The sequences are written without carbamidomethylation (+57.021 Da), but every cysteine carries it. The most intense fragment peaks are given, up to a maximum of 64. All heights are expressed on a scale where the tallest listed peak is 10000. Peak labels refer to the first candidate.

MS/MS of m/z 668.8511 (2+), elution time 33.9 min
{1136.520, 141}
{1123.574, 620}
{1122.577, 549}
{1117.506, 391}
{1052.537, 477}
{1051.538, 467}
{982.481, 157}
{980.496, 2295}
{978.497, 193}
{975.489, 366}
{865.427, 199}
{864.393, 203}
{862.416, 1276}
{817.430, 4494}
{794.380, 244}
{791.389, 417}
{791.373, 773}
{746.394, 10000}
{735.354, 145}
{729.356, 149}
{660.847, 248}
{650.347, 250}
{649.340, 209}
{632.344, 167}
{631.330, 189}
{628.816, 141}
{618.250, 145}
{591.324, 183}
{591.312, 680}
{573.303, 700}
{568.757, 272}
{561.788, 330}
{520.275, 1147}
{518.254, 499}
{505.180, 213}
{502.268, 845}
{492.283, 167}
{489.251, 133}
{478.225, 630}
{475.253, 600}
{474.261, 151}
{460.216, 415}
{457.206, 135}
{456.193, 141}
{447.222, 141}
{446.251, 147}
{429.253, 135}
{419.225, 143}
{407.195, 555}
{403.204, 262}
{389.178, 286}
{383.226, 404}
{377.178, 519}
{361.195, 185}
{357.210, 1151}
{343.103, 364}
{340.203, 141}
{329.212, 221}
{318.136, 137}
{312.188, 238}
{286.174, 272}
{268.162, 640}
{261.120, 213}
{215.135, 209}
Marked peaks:
| m/z | ion |
|---|---|
| 403.204 | y4 |
| 502.268 | y5 |
| 649.340 | y6 |
| 746.394 | y7 |
| 817.430 | y8 |
| 980.496 | y9 |
| 1051.538 | y10 |
| 1122.577 | y11 |
| 561.788 | y11^2 |
| 286.174 | b3 |
| 357.210 | b4 |
| 520.275 | b5 |
| 591.312 | b6 |
| 268.162 | b3-H2O |
| 573.303 | b6-H2O |
| 492.283 | a5 |
| 377.178 | int. AAYA |
| 407.195 | int. TAAY |
| 1052.537 | y10 13C |
| 1123.574 | y11 13C |
Call: LTAAYAPFVNGGR
Assignment confidence: 99%
PTMs: none; Molecular formula: C61H93N17O17; Theoretical neutral mass: 1335.6935 Da; Error: -4.4 ppm; Matched intensity: 68%; Bonds covered: 8 of 12; Taxon: Caulobacter vibrioides; Precursor neutral mass: 1335.688 Da

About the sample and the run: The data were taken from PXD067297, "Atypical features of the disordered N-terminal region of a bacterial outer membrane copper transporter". Sample: Caulobacter vibrioides NA1000. Sample details: strain: NA1000; medium: PYE. enzyme=trypsin. Spectra from timsTOF Pro.